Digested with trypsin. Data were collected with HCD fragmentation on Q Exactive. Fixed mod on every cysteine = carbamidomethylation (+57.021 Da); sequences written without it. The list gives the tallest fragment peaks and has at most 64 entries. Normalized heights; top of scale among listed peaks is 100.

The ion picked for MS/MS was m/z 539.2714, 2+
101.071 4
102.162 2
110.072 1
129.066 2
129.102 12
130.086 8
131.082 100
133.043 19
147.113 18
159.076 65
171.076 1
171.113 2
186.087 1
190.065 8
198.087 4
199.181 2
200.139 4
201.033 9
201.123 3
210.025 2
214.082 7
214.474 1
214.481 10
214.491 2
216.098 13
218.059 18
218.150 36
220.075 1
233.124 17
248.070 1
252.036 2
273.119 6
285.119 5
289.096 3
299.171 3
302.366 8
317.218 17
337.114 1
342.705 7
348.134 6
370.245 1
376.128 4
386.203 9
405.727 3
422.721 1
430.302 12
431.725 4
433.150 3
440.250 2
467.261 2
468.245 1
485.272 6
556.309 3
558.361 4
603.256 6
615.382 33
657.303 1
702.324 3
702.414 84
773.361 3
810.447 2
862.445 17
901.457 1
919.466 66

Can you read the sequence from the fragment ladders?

Charge 2+ and m/z 539.2714 put the neutral mass of the precursor at 1076.528 Da.

y series, reading in from the C-terminus, initial value water plus a proton (19.018):
y1 147.113: +128.095 = K
y2 218.150: +71.037 = A
y3 317.218: +99.068 = V
y4 430.302: +113.084 = L/I
y5 558.361: +128.059 = Q
y6 615.382: +57.021 = G
y7 702.414: +87.032 = S
y8 862.445: +160.031 = C(+57.02)
y9 919.466: +57.021 = G
From the last y ion to the intact peptide (MH+): 158.07 = a gap, perhaps A + S, or G + T

The b ladder begins at 1.007 (a proton) and is read from the N-terminus:
b2 159.076: +158.069 = a gap, perhaps A + S, or G + T
b3 216.098: +57.022 = G
b4 376.128: +160.030 = C(+57.02)

Together the steps give (158.069 Da)GCSGQLVAK, with each open stretch written as its mass. Mass does not tell L from I, so L stands for either.

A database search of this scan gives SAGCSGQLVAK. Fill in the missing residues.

158.069 = SA (calculated 158.069)
Whole peptide: calculated 1076.528 Da, measured 1076.528.

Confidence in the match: near certain, 99%
Ion assignments: 147.113 [y1], 218.150 [y2], 317.218 [y3], 430.302 [y4], 558.361 [y5], 615.382 [y6], 702.414 [y7], 862.445 [y8], 431.725 [y8++], 919.466 [y9], 159.076 [b2], 216.098 [b3], 376.128 [b4], 129.102 [y1-H2O], 130.086 [y1-NH3], 200.139 [y2-H2O], 201.123 [y2-NH3], 342.705 [y7-H2O++], 422.721 [y8-H2O++], 901.457 [y9-H2O], 198.087 [b3-H2O], 131.082 [a2], 348.134 [a4], 129.066 [int(AG)], 171.113 [int(VA)], 186.087 [int(GQ)], 190.065 [int(GC-CO)], 218.059 [int(GC)], 220.075 [int(CS-CO)], 248.070 [int(CS)], 273.119 [int(SGQ)], 289.096 [int(AGC)], 299.171 [int(GQL)], 386.203 [int(SGQL)], 433.150 [int(CSGQ)], 101.071 [immonium Q], 133.043 [immonium C(cam)]